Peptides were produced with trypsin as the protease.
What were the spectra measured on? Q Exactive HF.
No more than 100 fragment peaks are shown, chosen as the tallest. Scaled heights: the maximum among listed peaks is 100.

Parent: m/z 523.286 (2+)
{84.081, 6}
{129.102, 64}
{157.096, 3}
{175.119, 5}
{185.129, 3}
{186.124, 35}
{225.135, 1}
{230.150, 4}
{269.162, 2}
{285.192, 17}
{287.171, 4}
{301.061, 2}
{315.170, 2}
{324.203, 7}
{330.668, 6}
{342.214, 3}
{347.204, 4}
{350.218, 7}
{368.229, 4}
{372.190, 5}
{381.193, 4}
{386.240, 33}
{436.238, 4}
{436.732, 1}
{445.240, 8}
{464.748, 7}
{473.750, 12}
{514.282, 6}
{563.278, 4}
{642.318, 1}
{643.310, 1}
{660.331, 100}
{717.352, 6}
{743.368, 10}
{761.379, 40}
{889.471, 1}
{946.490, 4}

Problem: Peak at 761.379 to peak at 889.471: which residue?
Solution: It works out to 128.092, which fits lysine (K) (residue mass 128.095).

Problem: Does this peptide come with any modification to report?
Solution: No.

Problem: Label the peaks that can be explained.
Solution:
175.119	y1
347.204	y3
563.278	y5
660.331	y6
330.668	y6²⁺
761.379	y7
381.193	y7²⁺
889.471	y8
445.240	y8²⁺
946.490	y9
473.750	y9²⁺
157.096	b2
285.192	b3
386.240	b4
642.318	y6-H2O
643.310	y6-NH3
743.368	y7-H2O
372.190	y7-H2O²⁺
436.732	y8-NH3²⁺
464.748	y9-H2O²⁺
368.229	b4-H2O
129.102	a2
514.282	parent-H2O²⁺
186.124	internal GK
230.150	internal KT
269.162	internal GKT-H2O
287.171	internal GKT
84.081	immonium K-NH3

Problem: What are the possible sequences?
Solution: VGKTPSETAR - confident, 99%